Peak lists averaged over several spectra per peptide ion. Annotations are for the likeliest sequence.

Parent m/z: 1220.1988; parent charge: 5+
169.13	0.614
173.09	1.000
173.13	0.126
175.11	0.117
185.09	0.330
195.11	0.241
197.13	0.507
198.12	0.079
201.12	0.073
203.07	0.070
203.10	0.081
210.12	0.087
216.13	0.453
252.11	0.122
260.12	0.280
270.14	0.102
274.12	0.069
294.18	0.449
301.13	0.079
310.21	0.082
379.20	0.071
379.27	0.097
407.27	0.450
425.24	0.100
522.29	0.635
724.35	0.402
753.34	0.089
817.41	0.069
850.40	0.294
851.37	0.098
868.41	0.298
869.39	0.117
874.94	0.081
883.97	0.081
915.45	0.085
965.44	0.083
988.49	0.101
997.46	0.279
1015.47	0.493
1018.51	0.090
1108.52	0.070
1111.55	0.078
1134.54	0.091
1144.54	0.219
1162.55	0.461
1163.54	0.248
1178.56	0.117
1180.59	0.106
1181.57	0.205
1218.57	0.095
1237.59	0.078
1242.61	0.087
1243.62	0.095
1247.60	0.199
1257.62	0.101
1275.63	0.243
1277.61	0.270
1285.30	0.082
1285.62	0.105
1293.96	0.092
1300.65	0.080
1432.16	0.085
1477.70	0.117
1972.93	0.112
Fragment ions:
ion	m/z
y2	173.09
y3	260.12
b2	203.10
b14	1477.70
y12-NH3	1300.65
b2-H2O	185.09
b4-H2O	379.20
a2	175.11
Plausible peptides:
- TTPPVLDSDGSFFLYSKLTVDKSRWQQGNVFSC[Carbamidomethyl]SVMHEALHNHYTQKSLSLSPG	0.60

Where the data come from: Spectra were acquired by HCD fragmentation.